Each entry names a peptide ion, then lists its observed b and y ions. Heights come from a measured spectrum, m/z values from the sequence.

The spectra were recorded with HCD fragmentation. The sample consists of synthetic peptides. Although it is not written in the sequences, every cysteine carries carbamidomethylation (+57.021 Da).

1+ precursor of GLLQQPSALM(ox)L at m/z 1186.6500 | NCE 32
<pre>
[171.113,4%] (b2)
[279.137,21%] (y2)
[284.197,9%] (b3)
[392.221,13%] (y3)
[412.255,10%] (b4)
[463.258,6%] (y4)
[540.314,13%] (b5)
[647.343,100%] (y6)
[795.436,9%] (b8)
[908.520,7%] (b9)
</pre>

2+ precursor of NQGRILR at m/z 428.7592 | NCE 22
<pre>
[175.119,100%] (y1)
[243.109,26%] (b2)
[288.203,6%] (y2)
[371.738,9%] (y6 2+)
[614.410,10%] (y5)
[682.399,83%] (b6)
</pre>

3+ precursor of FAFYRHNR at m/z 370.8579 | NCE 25
<pre>
[175.119,5%] (y1)
[219.113,6%] (b2)
[289.162,1%] (y2)
[291.665,1%] (y4 2+)
[343.176,1%] (b5 2+)
[366.181,1%] (b3)
[373.196,9%] (y5 2+)
[426.221,3%] (y3)
[446.730,79%] (y6 2+)
[482.249,100%] (y7 2+)
[582.322,1%] (y4)
[685.346,1%] (b5)
</pre>

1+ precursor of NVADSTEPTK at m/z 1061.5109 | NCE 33
<pre>
[147.113,9%] (y1)
[214.119,25%] (b2)
[248.160,10%] (y2)
[285.156,10%] (b3)
[345.213,100%] (y3)
[400.183,17%] (b4)
[474.256,19%] (y4)
[487.215,7%] (b5)
[575.304,14%] (y5)
[588.262,7%] (b6)
[662.336,36%] (y6)
[717.305,13%] (b7)
[777.362,16%] (y7)
[848.400,20%] (y8)
[947.468,4%] (y9)
</pre>

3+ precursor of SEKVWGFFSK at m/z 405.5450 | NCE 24
<pre>
[147.113,16%] (y1)
[191.110,7%] (y3 2+)
[217.082,21%] (b2)
[234.145,38%] (y2)
[264.644,14%] (y4 2+)
[293.155,7%] (y5 2+)
[315.666,16%] (b5 2+)
[344.177,11%] (b6 2+)
[345.177,8%] (b3)
[381.213,82%] (y3)
[386.195,4%] (y6 2+)
[417.711,1%] (b7 2+)
[444.245,28%] (b4)
[499.777,65%] (y8 2+)
[528.282,30%] (y4)
[564.298,25%] (y9 2+)
[585.303,100%] (y5)
[630.325,6%] (b5)
[687.346,31%] (b6)
[771.382,38%] (y6)
[834.414,8%] (b7)
[870.451,21%] (y7)
[981.483,1%] (b8)
</pre>

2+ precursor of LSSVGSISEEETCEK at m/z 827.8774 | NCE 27
<pre>
[147.113,3%] (y1)
[201.123,10%] (b2)
[276.155,3%] (y2)
[288.155,11%] (b3)
[387.224,4%] (b4)
[436.186,10%] (y3)
[444.245,5%] (b5)
[531.277,5%] (b6)
[537.234,14%] (y4)
[562.742,1%] (y9 2+)
[606.258,1%] (y10 2+)
[634.769,3%] (y11 2+)
[644.361,4%] (b7)
[666.276,12%] (y5)
[684.303,10%] (y12 2+)
[727.819,9%] (y13 2+)
[731.393,1%] (b8)
[771.335,5%] (y14 2+)
[795.319,17%] (y6)
[860.436,1%] (b9)
[924.362,20%] (y7)
[989.479,1%] (b10)
[1011.394,100%] (y8)
[1118.521,1%] (b11)
[1124.478,29%] (y9)
[1211.510,31%] (y10)
[1219.569,1%] (b12)
[1268.531,95%] (y11)
[1367.599,10%] (y12)
[1454.631,10%] (y13)
[1508.642,1%] (b14)
[1541.664,3%] (y14)
</pre>

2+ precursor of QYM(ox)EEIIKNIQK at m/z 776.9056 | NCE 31
<pre>
[147.113,52%] (y1)
[275.171,53%] (y2)
[292.129,33%] (b2)
[388.255,28%] (y3)
[439.165,12%] (b3)
[493.306,7%] (y8 2+)
[502.298,72%] (y4)
[557.827,7%] (y9 2+)
[568.207,9%] (b4)
[630.393,98%] (y5)
[631.345,34%] (y10 2+)
[639.824,5%] (b10 2+)
[697.250,16%] (b5)
[703.853,14%] (b11 2+)
[712.876,24%] (y11 2+)
[743.477,100%] (y6)
[810.334,15%] (b6)
[856.561,67%] (y7)
[923.418,5%] (b7)
[985.604,44%] (y8)
[1114.647,48%] (y9)
[1165.556,7%] (b9)
[1261.682,38%] (y10)
[1278.640,8%] (b10)
</pre>

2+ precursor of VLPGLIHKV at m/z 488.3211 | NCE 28
<pre>
[118.086,3%] (y1)
[213.160,13%] (b2)
[246.181,3%] (y2)
[382.245,100%] (y7 2+)
[383.240,5%] (y3)
[438.787,4%] (y8 2+)
[496.324,2%] (y4)
[609.408,1%] (y5)
[666.430,6%] (y6)
[763.482,50%] (y7)
</pre>

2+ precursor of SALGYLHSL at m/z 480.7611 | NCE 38
<pre>
[110.071,100%] (imm. H)
[132.102,4%] (y1)
[159.076,65%] (b2)
[219.134,8%] (y2)
[272.160,3%] (b3)
[329.182,2%] (b4)
[356.193,95%] (y3)
[415.214,2%] (b8 2+)
[469.277,16%] (y4)
[632.340,7%] (y5)
[689.362,38%] (y6)
[802.446,10%] (y7)
</pre>